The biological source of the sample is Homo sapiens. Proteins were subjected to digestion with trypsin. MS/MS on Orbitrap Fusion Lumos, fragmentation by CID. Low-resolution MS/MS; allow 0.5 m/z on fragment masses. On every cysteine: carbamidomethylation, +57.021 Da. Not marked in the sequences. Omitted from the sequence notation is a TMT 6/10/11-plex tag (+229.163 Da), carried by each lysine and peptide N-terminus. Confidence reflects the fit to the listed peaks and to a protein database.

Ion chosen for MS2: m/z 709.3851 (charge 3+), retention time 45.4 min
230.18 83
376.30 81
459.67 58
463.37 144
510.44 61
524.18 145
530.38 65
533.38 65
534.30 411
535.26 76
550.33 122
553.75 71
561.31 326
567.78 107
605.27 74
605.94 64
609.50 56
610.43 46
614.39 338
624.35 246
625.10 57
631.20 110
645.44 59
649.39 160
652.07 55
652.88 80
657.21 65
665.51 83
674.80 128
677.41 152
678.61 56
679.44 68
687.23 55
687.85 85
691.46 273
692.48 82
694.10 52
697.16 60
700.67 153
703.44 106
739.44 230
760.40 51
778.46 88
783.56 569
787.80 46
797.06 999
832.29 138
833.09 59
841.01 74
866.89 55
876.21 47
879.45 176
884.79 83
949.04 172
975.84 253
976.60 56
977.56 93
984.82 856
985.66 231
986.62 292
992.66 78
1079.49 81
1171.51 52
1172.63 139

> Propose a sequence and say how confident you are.
SEDKESLTEDASK
How sure: 99%

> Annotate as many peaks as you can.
{"y1": 376.30, "y2": 463.37, "a3": 533.38, "y3": 534.30, "y3 iso1": 535.26, "b3": 561.31, "b6++": 567.78, "b7++": 624.35, "y4": 649.39, "b8++": 674.80, "precursor-H2O+++": 703.44, "b9++": 739.44, "y5-H2O": 760.40, "y5": 778.46, "y10++": 783.56, "b10++": 797.06, "y11++": 841.01, "b12++": 876.21, "y6": 879.45, "y7": 992.66, "y8": 1079.49}

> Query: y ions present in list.
y1, y2, y3, y4, y5, y6, y7, y8, y10 and y11.

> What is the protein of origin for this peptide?
Fanconi anemia group D2 protein (FANCD2, Q9BXW9), residues 10 to 22.

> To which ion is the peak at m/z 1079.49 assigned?
That's y8 at m/z 1079.49, in other words the last 8 residues (SLTEDASK), charge 1+.